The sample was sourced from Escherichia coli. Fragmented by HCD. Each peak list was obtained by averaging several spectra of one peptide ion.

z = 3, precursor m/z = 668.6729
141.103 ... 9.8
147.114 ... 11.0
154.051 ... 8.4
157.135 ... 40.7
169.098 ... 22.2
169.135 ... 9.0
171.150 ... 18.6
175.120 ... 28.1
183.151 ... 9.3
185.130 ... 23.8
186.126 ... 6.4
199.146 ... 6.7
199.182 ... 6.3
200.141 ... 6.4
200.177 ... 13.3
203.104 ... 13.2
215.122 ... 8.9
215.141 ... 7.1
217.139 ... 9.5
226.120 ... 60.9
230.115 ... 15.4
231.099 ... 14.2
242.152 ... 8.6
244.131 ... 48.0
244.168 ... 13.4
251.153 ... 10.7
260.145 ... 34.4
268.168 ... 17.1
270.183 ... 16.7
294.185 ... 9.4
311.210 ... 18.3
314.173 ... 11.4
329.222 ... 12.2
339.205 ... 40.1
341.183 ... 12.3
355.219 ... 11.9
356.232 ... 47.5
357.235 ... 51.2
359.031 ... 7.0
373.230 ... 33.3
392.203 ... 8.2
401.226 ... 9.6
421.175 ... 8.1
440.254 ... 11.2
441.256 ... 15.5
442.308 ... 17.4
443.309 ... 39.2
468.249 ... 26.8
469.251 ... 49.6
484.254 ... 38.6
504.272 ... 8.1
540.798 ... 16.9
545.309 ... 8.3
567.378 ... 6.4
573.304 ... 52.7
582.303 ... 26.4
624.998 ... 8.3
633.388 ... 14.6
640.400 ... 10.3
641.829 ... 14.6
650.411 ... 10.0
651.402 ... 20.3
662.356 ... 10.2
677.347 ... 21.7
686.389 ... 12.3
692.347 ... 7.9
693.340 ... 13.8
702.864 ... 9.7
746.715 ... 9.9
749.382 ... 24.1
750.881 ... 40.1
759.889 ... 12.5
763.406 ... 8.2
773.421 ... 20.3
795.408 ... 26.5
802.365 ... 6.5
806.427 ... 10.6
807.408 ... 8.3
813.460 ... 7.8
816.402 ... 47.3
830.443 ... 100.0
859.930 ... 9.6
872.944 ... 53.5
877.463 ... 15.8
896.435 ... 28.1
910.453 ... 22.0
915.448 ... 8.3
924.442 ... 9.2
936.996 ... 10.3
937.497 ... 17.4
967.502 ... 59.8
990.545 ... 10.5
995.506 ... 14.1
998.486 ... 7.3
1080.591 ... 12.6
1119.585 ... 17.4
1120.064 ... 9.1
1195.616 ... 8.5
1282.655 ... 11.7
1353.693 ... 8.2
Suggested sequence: MKLMFASDIHGSLPATER (prob. 0.99)
Mods: none | Chemical formula: C87H142N24O26S2 | Intensity explained: 40% | Bond coverage: 14 of 17 | Taxon: Escherichia coli
Interpreted peaks:
175.120  y1
230.115  y4-NH3 2+
260.145  b2
355.219  b3-H2O
373.230  b3
392.203  int LMF
421.175  int FASD
484.254  y9 2+
504.272  b4
540.798  y10 2+
573.304  y5
582.303  y16 3+
624.998  y17 3+
641.829  y12 2+
677.347  y13 2+
686.389  y6
750.881  y14 2+
773.421  y7
816.402  y15 2+
830.443  y8
872.944  y16 2+
896.435  a8
924.442  b8
936.996  y17 2+
937.497  y17 2+ iso1
967.502  y9
1080.591  y10
1195.616  y11
1282.655  y12
1353.693  y13